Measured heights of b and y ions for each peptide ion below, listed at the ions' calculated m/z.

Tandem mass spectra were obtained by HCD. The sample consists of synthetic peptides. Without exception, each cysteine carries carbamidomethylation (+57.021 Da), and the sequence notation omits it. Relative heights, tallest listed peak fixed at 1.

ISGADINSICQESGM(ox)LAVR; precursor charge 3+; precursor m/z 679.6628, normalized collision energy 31
    m/z 175.119 intensidad 0.95 "y(1)"
    m/z 201.123 intensidad 0.60 "b(2)"
    m/z 274.187 intensidad 0.29 "y(2)"
    m/z 303.176 intensidad 0.08 "y(5)++"
    m/z 329.182 intensidad 0.24 "b(4)"
    m/z 345.224 intensidad 0.55 "y(3)"
    m/z 375.202 intensidad 0.20 "y(7)++"
    m/z 444.209 intensidad 0.64 "b(5)"
    m/z 458.309 intensidad 0.50 "y(4)"
    m/z 503.753 intensidad 0.06 "y(9)++"
    m/z 557.293 intensidad 0.36 "b(6)"
    m/z 605.344 intensidad 0.06 "y(5)"
    m/z 662.365 intensidad 1.00 "y(6)"
    m/z 671.336 intensidad 0.27 "b(7)"
    m/z 683.826 intensidad 0.03 "y(12)++"
    m/z 740.848 intensidad 0.16 "y(13)++"
    m/z 749.397 intensidad 0.90 "y(7)"
    m/z 758.368 intensidad 0.44 "b(8)"
    m/z 854.903 intensidad 0.03 "y(15)++"
    m/z 871.452 intensidad 0.14 "b(9)"
    m/z 878.440 intensidad 0.78 "y(8)"
    m/z 918.933 intensidad 0.02 "y(17)++"
    m/z 1006.499 intensidad 0.47 "y(9)"
    m/z 1159.541 intensidad 0.24 "b(11)"
    m/z 1375.616 intensidad 0.02 "b(13)"

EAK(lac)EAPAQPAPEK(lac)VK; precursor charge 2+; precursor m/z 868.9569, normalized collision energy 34
    m/z 147.113 intensidad 0.08 "y(1)"
    m/z 201.087 intensidad 0.05 "b(2)"
    m/z 246.181 intensidad 0.03 "y(2)"
    m/z 401.203 intensidad 0.56 "b(3)"
    m/z 446.297 intensidad 0.09 "y(3)"
    m/z 530.246 intensidad 0.09 "b(4)"
    m/z 568.819 intensidad 0.02 "y(10)++"
    m/z 601.283 intensidad 0.05 "b(5)"
    m/z 672.393 intensidad 0.57 "y(5)"
    m/z 743.430 intensidad 0.04 "y(6)"
    m/z 840.483 intensidad 0.94 "y(7)"
    m/z 968.541 intensidad 0.03 "y(8)"
    m/z 1039.578 intensidad 0.07 "y(9)"
    m/z 1136.631 intensidad 1.00 "y(10)"
    m/z 1207.668 intensidad 0.23 "y(11)"
    m/z 1336.711 intensidad 0.11 "y(12)"

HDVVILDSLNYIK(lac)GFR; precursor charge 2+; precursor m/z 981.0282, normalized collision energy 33
    m/z 175.119 intensidad 0.31 "y(1)"
    m/z 253.093 intensidad 1.00 "b(2)"
    m/z 322.187 intensidad 0.04 "y(2)"
    m/z 352.162 intensidad 0.66 "b(3)"
    m/z 379.209 intensidad 0.10 "y(3)"
    m/z 451.230 intensidad 0.70 "b(4)"
    m/z 564.314 intensidad 0.26 "b(5)"
    m/z 579.325 intensidad 0.10 "y(4)"
    m/z 677.398 intensidad 0.06 "b(6)"
    m/z 692.409 intensidad 0.05 "y(5)"
    m/z 792.425 intensidad 0.08 "b(7)"
    m/z 969.515 intensidad 0.17 "y(7)"
    m/z 1082.599 intensidad 0.11 "y(8)"
    m/z 1169.631 intensidad 0.61 "y(9)"
    m/z 1284.658 intensidad 0.65 "y(10)"
    m/z 1397.742 intensidad 0.77 "y(11)"
    m/z 1510.826 intensidad 0.69 "y(12)"
    m/z 1609.895 intensidad 0.39 "y(13)"
    m/z 1708.963 intensidad 0.25 "y(14)"
    m/z 1823.990 intensidad 0.14 "y(15)"

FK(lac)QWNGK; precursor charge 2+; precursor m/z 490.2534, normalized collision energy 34
    m/z 147.113 intensidad 0.42 "y(1)"
    m/z 204.134 intensidad 0.75 "y(2)"
    m/z 318.177 intensidad 0.98 "y(3)"
    m/z 348.192 intensidad 0.89 "b(2)"
    m/z 416.719 intensidad 0.18 "y(6)++"
    m/z 476.250 intensidad 0.32 "b(3)"
    m/z 504.257 intensidad 0.92 "y(4)"
    m/z 632.315 intensidad 1.00 "y(5)"
    m/z 662.330 intensidad 0.03 "b(4)"
    m/z 832.431 intensidad 0.99 "y(6)"

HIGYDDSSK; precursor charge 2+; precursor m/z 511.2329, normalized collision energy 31
    m/z 147.113 intensidad 0.20 "y(1)"
    m/z 234.145 intensidad 0.18 "y(2)"
    m/z 251.150 intensidad 0.72 "b(2)"
    m/z 308.172 intensidad 0.04 "b(3)"
    m/z 321.177 intensidad 0.31 "y(3)"
    m/z 351.148 intensidad 0.01 "b(6)++"
    m/z 386.161 intensidad 0.01 "y(7)++"
    m/z 436.204 intensidad 0.19 "y(4)"
    m/z 471.235 intensidad 0.05 "b(4)"
    m/z 551.231 intensidad 0.12 "y(5)"
    m/z 586.262 intensidad 0.10 "b(5)"
    m/z 701.289 intensidad 0.11 "b(6)"
    m/z 714.294 intensidad 0.04 "y(6)"
    m/z 771.316 intensidad 1.00 "y(7)"
    m/z 788.321 intensidad 0.03 "b(7)"
    m/z 875.353 intensidad 0.01 "b(8)"
    m/z 884.400 intensidad 0.32 "y(8)"

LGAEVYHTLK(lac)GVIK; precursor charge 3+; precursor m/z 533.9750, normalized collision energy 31
    m/z 147.113 intensidad 0.49 "y(1)"
    m/z 171.113 intensidad 0.60 "b(2)"
    m/z 242.150 intensidad 0.10 "b(3)"
    m/z 260.197 intensidad 0.34 "y(2)"
    m/z 359.265 intensidad 0.03 "y(3)"
    m/z 365.247 intensidad 0.01 "y(6)++"
    m/z 371.193 intensidad 0.04 "b(4)"
    m/z 385.695 intensidad 0.01 "b(7)++"
    m/z 415.771 intensidad 0.01 "y(7)++"
    m/z 416.287 intensidad 0.16 "y(4)"
    m/z 484.300 intensidad 0.20 "y(8)++"
    m/z 565.832 intensidad 0.20 "y(9)++"
    m/z 592.819 intensidad 0.01 "b(10)++"
    m/z 615.366 intensidad 0.17 "y(10)++"
    m/z 616.403 intensidad 0.14 "y(5)"
    m/z 621.330 intensidad 0.01 "b(11)++"
    m/z 633.324 intensidad 0.01 "b(6)"
    m/z 679.888 intensidad 0.17 "y(11)++"
    m/z 715.406 intensidad 0.29 "y(12)++"
    m/z 727.406 intensidad 0.01 "b(13)++"
    m/z 729.487 intensidad 0.14 "y(6)"
    m/z 743.917 intensidad 1.00 "y(13)++"
    m/z 770.383 intensidad 0.01 "b(7)"
    m/z 830.535 intensidad 0.29 "y(7)"
    m/z 871.431 intensidad 0.09 "b(8)"
    m/z 967.594 intensidad 0.27 "y(8)"
    m/z 1130.657 intensidad 0.19 "y(9)"
    m/z 1184.631 intensidad 0.01 "b(10)"
    m/z 1340.721 intensidad 0.03 "b(12)"
    m/z 1358.768 intensidad 0.01 "y(11)"

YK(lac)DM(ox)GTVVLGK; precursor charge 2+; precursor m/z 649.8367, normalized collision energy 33
    m/z 147.113 intensidad 0.31 "y(1)"
    m/z 204.134 intensidad 0.80 "y(2)"
    m/z 317.218 intensidad 0.73 "y(3)"
    m/z 364.187 intensidad 0.41 "b(2)"
    m/z 416.287 intensidad 0.34 "y(4)"
    m/z 479.214 intensidad 0.29 "b(3)"
    m/z 515.355 intensidad 0.14 "y(5)"
    m/z 548.273 intensidad 0.59 "b(9)++"
    m/z 568.305 intensidad 0.25 "y(10)++"
    m/z 616.403 intensidad 0.04 "y(6)"
    m/z 673.424 intensidad 0.22 "y(7)"
    m/z 784.318 intensidad 0.05 "b(6)"
    m/z 820.460 intensidad 0.25 "y(8)"
    m/z 883.387 intensidad 0.12 "b(7)"
    m/z 935.487 intensidad 1.00 "y(9)"
    m/z 1135.603 intensidad 0.13 "y(10)"

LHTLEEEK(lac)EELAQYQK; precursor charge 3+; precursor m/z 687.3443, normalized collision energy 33
    m/z 147.113 intensidad 0.25 "y(1)"
    m/z 251.150 intensidad 0.55 "b(2)"
    m/z 275.171 intensidad 0.19 "y(2)"
    m/z 319.169 intensidad 0.03 "y(5)++"
    m/z 352.198 intensidad 0.41 "b(3)"
    m/z 362.187 intensidad 0.05 "b(6)++"
    m/z 375.711 intensidad 0.02 "y(6)++"
    m/z 438.235 intensidad 0.66 "y(3)"
    m/z 465.282 intensidad 0.14 "b(4)"
    m/z 526.767 intensidad 0.06 "b(8)++"
    m/z 566.293 intensidad 0.32 "y(4)"
    m/z 591.288 intensidad 0.05 "b(9)++"
    m/z 594.325 intensidad 0.44 "b(5)"
    m/z 637.330 intensidad 1.00 "y(5)"
    m/z 655.809 intensidad 0.06 "b(10)++"
    m/z 669.333 intensidad 0.06 "y(10)++"
    m/z 723.367 intensidad 0.43 "b(6)"
    m/z 750.414 intensidad 0.61 "y(6)"
    m/z 852.410 intensidad 0.61 "b(7)"
    m/z 879.457 intensidad 0.63 "y(7)"
    m/z 1008.500 intensidad 0.60 "y(8)"
    m/z 1052.526 intensidad 0.36 "b(8)"
    m/z 1181.568 intensidad 0.23 "b(9)"
    m/z 1208.616 intensidad 0.08 "y(9)"
    m/z 1310.611 intensidad 0.28 "b(10)"
    m/z 1423.695 intensidad 0.03 "b(11)"
    m/z 1494.732 intensidad 0.03 "b(12)"

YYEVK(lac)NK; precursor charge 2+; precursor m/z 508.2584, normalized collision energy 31
    m/z 147.113 intensidad 0.13 "y(1)"
    m/z 261.156 intensidad 0.36 "y(2)"
    m/z 280.674 intensidad 0.01 "y(4)++"
    m/z 327.134 intensidad 0.29 "b(2)"
    m/z 345.195 intensidad 0.01 "y(5)++"
    m/z 426.727 intensidad 0.03 "y(6)++"
    m/z 435.206 intensidad 0.01 "b(6)++"
    m/z 456.177 intensidad 0.07 "b(3)"
    m/z 461.272 intensidad 0.44 "y(3)"
    m/z 555.245 intensidad 0.02 "b(4)"
    m/z 560.340 intensidad 0.42 "y(4)"
    m/z 689.383 intensidad 1.00 "y(5)"
    m/z 852.446 intensidad 0.46 "y(6)"
    m/z 869.404 intensidad 0.01 "b(6)"

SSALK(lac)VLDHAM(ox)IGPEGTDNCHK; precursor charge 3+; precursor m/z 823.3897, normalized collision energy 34
    m/z 147.113 intensidad 0.47 "y(1)"
    m/z 175.071 intensidad 0.22 "b(2)"
    m/z 246.108 intensidad 0.61 "b(3)"
    m/z 359.193 intensidad 0.19 "b(4)"
    m/z 512.277 intensidad 0.17 "b(9)++"
    m/z 557.733 intensidad 0.32 "y(10)++"
    m/z 559.309 intensidad 0.25 "b(5)"
    m/z 791.840 intensidad 0.56 "y(14)++"
    m/z 831.341 intensidad 0.22 "y(7)"
    m/z 1114.458 intensidad 1.00 "y(10)"
    m/z 1241.620 intensidad 0.29 "b(11)"

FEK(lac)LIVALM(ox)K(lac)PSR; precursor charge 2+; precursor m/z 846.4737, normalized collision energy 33
    m/z 175.119 intensidad 0.09 "y(1)"
    m/z 262.151 intensidad 0.02 "y(2)"
    m/z 277.118 intensidad 0.08 "b(2)"
    m/z 359.204 intensidad 0.18 "y(3)"
    m/z 477.234 intensidad 1.00 "b(3)"
    m/z 559.320 intensidad 0.12 "y(4)"
    m/z 590.318 intensidad 0.26 "b(4)"
    m/z 703.403 intensidad 0.06 "b(5)"
    m/z 706.355 intensidad 0.14 "y(5)"
    m/z 802.471 intensidad 0.02 "b(6)"
    m/z 819.439 intensidad 0.23 "y(6)"
    m/z 873.508 intensidad 0.01 "b(7)"
    m/z 890.476 intensidad 0.56 "y(7)"
    m/z 989.545 intensidad 0.74 "y(8)"
    m/z 1102.629 intensidad 0.55 "y(9)"
    m/z 1215.713 intensidad 0.28 "y(10)"
    m/z 1415.829 intensidad 0.05 "y(11)"